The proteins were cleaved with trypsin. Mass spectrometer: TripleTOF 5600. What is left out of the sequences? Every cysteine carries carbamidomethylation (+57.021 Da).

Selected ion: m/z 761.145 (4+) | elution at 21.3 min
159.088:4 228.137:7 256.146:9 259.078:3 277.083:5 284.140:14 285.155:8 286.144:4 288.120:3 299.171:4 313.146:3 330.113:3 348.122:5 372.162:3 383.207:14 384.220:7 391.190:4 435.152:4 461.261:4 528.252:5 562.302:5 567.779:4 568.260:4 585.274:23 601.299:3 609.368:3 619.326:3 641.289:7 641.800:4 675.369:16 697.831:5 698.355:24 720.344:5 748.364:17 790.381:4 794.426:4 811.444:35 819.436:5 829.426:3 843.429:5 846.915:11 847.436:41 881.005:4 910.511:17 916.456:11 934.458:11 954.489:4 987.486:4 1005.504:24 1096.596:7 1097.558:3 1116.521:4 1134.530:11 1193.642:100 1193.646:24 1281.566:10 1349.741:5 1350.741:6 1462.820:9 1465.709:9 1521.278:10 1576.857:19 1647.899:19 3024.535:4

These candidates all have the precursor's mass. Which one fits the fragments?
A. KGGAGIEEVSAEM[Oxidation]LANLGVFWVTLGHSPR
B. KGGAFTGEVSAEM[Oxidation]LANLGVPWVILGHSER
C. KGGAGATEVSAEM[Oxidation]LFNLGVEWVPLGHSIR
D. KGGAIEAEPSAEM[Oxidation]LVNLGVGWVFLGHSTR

B

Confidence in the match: 99%
Ion assignments:
284.140: y5-H2O²⁺
285.155: internal NLG
288.120: internal TGE
299.171: internal LAN
330.113: internal AEM[Oxidation]-H2O
348.122: internal AEM[Oxidation]
383.207: internal VPW
391.190: y3
435.152: internal SAEM[Oxidation]
528.252: y4
562.302: b6
567.779: b12²⁺
585.274: y5
601.299: b7-H2O
619.326: b7
641.289: b13²⁺
675.369: y12²⁺
697.831: b14²⁺
698.355: y6
748.364: b8
790.381: b16²⁺
794.426: y7-NH3
811.444: y7
819.436: a9
829.426: b9-H2O
846.915: b17²⁺
847.436: b9
881.005: y16²⁺
910.511: y8
916.456: b10-H2O
934.458: b10
987.486: b11-H2O
1005.504: b11
1096.596: y9
1116.521: b12-H2O
1134.530: b12
1193.642: y10
1281.566: b13
1349.741: y12
1350.741: y12 13C
1462.820: y13
1465.709: b15
1521.278: precursor²⁺
1576.857: y14
1647.899: y15